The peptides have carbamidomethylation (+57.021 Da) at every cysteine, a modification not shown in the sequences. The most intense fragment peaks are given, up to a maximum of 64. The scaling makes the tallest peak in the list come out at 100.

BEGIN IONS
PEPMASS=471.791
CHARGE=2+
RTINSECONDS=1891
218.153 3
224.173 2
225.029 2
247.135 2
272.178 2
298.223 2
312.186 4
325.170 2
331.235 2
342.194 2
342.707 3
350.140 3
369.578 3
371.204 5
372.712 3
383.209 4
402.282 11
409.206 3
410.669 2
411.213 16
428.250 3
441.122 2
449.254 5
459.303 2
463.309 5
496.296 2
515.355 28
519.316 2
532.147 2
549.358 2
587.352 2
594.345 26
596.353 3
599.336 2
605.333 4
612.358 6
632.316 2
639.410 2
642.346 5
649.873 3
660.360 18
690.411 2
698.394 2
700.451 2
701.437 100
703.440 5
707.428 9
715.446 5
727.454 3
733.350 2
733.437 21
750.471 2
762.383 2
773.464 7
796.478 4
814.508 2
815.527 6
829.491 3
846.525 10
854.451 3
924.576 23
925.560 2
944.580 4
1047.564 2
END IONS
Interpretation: QLWLALAK
Reliability: very strong
Modified residues: none | Monoisotopic mass: 941.5698 Da | Explained intensity: 44% | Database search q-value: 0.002 | Species: Phytophthora nicotianae | Neutral mass: 941.567 Da
Identified fragments: 218.153 -> y2, 331.235 -> y3, 342.707 -> y6-17(2+), 515.355 -> y5, 594.345 -> b5-18, 612.358 -> b5, 701.437 -> y6, 707.428 -> b6-18, 796.478 -> b7, 814.508 -> y7

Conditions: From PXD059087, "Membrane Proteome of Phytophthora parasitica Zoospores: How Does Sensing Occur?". In terms of species, the sample is from Phytophthora nicotianae. Sample details: material: zoospore flagella membrane fraction; time: zoospore stage; medium: V8 liquid medium, then 2% water agar for 7 days, zoospores released in water; extract: membrane-enriched (Mem-PER), SDS-PAGE gel band in-gel tryptic digest. The proteins underwent trypsin digestion. Mass spectrometer used: timsTOF Pro.